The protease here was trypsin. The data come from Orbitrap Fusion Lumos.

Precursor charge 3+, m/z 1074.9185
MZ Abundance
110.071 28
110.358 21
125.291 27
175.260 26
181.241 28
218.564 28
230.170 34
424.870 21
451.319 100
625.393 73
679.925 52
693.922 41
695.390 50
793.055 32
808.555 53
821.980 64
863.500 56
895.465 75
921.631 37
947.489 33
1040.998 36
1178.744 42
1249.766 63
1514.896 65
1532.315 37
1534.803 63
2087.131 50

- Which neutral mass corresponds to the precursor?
  Applying (m/z − 1.00728) × 3 yields 3221.734 Da.

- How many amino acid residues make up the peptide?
  The peptide is 20 residues long.

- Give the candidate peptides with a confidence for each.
  (+304.21)-K(+304.21)ALQEAHQQTLDDLQAEEDK(+304.21) (confidence 0.99)

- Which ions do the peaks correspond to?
  110.07 -> imm. H | 451.32 -> y1 | 625.39 -> b6++ | 693.92 -> b7++ | 695.39 -> y3 | 808.56 -> b2 | 821.98 -> b9++ | 863.50 -> b10-H2O++ | 895.47 -> y5 | 921.63 -> b3 | 1178.74 -> b5 | 1249.77 -> b6 | 1514.90 -> b8 | 2087.13 -> b13

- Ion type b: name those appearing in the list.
  b2, b3, b5, b6, b7, b8, b9 and b13.

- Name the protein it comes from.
  Myosin-2 (Myh2, G3UW82), residues 1004 to 1023 (other genes whose proteins hold it: 4).